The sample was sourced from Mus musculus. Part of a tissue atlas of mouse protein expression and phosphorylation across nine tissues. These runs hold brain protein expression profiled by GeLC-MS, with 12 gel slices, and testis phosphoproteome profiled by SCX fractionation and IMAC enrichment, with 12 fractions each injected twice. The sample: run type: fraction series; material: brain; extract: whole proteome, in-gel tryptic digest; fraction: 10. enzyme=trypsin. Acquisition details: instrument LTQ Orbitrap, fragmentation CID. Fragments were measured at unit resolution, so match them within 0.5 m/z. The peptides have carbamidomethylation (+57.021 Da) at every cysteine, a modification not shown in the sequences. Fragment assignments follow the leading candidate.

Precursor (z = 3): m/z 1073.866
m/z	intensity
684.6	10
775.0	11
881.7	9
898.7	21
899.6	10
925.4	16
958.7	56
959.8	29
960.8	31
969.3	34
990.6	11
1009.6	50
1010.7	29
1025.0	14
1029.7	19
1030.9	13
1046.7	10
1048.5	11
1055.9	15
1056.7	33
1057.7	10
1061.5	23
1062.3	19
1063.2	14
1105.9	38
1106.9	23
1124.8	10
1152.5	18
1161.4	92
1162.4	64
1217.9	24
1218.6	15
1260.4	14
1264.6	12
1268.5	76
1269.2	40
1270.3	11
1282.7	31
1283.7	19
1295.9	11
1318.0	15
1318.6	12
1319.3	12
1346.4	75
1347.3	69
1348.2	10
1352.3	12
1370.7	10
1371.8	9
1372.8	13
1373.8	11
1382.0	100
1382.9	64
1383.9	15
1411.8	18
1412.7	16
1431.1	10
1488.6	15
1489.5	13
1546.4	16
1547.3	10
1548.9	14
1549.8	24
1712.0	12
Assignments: nothing assigned
Suggested sequence: no confident match
Precursor neutral mass: 3218.576 Da